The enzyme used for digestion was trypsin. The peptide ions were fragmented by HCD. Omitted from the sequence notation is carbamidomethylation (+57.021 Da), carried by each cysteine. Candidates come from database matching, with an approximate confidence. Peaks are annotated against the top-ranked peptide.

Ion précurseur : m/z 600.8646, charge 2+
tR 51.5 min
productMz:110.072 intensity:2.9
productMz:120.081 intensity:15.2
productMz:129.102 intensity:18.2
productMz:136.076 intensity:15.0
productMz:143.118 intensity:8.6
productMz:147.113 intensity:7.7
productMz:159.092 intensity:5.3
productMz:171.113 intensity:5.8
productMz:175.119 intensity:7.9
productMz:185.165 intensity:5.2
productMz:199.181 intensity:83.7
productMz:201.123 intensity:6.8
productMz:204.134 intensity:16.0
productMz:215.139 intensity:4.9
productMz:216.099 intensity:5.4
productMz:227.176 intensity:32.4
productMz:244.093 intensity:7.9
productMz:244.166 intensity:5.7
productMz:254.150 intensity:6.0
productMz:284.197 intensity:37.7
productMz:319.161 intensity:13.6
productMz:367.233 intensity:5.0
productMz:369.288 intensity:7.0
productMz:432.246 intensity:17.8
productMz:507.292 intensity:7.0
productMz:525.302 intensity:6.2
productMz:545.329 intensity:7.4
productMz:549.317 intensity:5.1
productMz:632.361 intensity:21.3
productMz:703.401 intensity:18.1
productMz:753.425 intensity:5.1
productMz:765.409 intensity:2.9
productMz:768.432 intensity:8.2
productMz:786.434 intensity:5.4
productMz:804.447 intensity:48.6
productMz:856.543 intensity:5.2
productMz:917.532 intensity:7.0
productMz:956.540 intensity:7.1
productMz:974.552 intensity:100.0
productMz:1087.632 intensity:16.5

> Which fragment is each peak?
129.102 is y1-H2O, 143.118 is int LG-CO, 147.113 is y1, 171.113 is int LG, 199.181 is a2, 201.123 is int SI, 204.134 is y2, 215.139 is int LT, 227.176 is b2, 284.197 is b3, 319.161 is y3, 432.246 is y4, 545.329 is y5, 632.361 is y6, 703.401 is y7, 786.434 is y8-H2O, 804.447 is y8, 917.532 is y9, 956.540 is y10-H2O, 974.552 is y10, 1087.632 is y11

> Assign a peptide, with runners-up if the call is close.
ILGLTASILN[Deamidated]GK (near certain)